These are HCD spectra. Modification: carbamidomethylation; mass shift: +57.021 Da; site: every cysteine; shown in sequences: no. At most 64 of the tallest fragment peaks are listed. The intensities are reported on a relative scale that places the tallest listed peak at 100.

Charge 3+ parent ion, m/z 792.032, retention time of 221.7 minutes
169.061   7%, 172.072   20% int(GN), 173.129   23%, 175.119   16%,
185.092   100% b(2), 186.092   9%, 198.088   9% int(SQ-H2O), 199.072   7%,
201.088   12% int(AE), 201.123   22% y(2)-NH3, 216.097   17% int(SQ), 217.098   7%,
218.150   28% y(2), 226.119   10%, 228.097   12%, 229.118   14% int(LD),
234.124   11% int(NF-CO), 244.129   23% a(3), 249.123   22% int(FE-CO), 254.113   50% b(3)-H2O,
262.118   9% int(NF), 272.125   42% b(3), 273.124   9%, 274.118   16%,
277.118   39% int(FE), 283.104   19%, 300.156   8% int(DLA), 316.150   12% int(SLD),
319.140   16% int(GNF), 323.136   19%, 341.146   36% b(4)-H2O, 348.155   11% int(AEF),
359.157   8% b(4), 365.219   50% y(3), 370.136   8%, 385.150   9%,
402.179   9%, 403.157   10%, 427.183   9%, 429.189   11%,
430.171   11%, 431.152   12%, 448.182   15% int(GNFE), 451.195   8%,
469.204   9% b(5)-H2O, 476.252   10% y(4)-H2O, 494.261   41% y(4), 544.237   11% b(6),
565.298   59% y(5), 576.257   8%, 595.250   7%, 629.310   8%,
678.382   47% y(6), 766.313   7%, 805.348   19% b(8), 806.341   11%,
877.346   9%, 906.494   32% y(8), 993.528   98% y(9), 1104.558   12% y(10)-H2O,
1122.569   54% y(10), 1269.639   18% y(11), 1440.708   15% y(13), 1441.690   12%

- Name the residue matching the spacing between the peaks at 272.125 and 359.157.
  Observed difference: 87.032. Matching residue: serine (S). Residue mass: 87.032.

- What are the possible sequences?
  #1 [Acetyl]-AASSQGNFEGNFESLDLAEFAK: 0.99